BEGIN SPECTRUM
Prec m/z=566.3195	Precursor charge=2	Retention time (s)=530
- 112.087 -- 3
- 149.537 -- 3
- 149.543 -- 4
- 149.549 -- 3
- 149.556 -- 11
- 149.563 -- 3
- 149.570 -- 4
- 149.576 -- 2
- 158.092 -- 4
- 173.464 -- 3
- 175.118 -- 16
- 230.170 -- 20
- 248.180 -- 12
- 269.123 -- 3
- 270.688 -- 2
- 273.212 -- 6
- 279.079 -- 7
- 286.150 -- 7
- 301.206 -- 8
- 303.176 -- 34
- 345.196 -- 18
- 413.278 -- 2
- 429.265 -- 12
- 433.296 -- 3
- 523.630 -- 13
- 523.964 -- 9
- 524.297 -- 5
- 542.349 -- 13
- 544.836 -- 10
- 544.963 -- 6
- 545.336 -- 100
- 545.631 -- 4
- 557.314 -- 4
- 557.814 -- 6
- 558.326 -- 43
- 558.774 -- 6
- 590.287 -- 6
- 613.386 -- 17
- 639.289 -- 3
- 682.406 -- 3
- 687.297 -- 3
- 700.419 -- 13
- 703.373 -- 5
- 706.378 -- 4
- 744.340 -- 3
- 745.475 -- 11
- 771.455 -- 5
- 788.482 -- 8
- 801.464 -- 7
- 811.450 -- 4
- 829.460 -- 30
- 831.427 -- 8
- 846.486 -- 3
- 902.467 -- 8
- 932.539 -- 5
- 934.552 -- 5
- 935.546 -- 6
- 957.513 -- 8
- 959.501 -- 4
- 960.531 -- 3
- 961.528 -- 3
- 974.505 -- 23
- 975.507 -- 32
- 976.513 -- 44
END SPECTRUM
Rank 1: [+229.1629]-AQLASEQR, probability 0.99
Calculated mass: 1130.6247 Da
Mass error: -0.2 ppm
Backbone bonds with an ion: 7 of 7
Measured neutral mass: 1130.624 Da
Order taken from the database: none
Peaks accounted for:
- 112.087: R-NH3 immonium
- 158.092: y1-NH3
- 175.118: y1
- 230.170: intact tag
- 273.212: a1
- 286.150: y2-NH3
- 301.206: b1
- 303.176: y2
- 429.265: b2
- 542.349: b3
- 557.314: parent-H2O 2+
- 590.287: y5
- 613.386: b4
- 682.406: b5-H2O
- 700.419: b5
- 703.373: y6
- 801.464: a6
- 811.450: b6-H2O
- 829.460: b6
- 831.427: y7
- 957.513: b7

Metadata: Biological source: Thermochaetoides thermophila. Experimental condition: strain: CGMCC 3.17990; material: mycelium; medium: CCM medium; time: 3 days growth; temperature: 30, 50 and 55 °C mixed in one TMT set; fraction: 14. The enzyme used for digestion was trypsin. How were the spectra acquired? On Q Exactive Plus, using HCD.